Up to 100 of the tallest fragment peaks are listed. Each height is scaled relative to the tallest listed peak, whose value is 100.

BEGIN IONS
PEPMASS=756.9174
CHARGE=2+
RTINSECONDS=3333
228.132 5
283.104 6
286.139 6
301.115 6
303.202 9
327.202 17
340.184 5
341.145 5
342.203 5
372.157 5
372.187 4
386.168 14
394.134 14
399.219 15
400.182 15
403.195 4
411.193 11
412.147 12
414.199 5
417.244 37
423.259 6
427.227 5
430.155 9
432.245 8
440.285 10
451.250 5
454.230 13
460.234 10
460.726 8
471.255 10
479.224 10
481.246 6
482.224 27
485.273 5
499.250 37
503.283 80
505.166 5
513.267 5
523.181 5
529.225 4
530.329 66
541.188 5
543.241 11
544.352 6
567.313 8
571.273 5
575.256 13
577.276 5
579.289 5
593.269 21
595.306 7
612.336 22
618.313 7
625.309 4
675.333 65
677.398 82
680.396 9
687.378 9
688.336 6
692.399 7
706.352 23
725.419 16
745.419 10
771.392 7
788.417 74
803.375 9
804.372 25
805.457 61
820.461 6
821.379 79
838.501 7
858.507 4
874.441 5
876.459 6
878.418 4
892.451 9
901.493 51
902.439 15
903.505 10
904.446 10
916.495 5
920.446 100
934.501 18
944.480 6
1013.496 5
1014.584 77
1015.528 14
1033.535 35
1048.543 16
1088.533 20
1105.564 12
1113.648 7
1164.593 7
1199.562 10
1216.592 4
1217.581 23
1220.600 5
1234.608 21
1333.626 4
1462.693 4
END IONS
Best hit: GDINVLLLGDPSTAK, 99%
Calculated monoisotopic mass: 1511.8195 Da
Error: +0.5 ppm
Intensity explained: 34%
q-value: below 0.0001
Neutral mass: 1511.820 Da
Order not fixed by the main ion series: G1-I3, P11-K15
Fragment matches: 286.139 -> b3 | 327.202 -> internal INV | 372.187 -> a4 | 400.182 -> b4 | 440.285 -> internal INVL | 451.250 -> y9++ | 471.255 -> a5 | 481.246 -> b5-H2O | 482.224 -> b5-NH3 | 485.273 -> y5-H2O | 499.250 -> b5 | 503.283 -> y5 | 595.306 -> b6-NH3 | 612.336 -> b6 | 618.313 -> y6 | 675.333 -> y7 | 725.419 -> b7 | 771.392 -> y8-NH3 | 788.417 -> y8 | 838.501 -> b8 | 901.493 -> y9 | 1014.584 -> y10 | 1113.648 -> y11

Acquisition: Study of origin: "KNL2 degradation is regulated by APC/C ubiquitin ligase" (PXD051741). Sample origin: Arabidopsis thaliana. Sample conditions: extract: IgG bead affinity purification, in-gel tryptic digest. Peptides were produced with trypsin as the protease. Data acquired on maXis.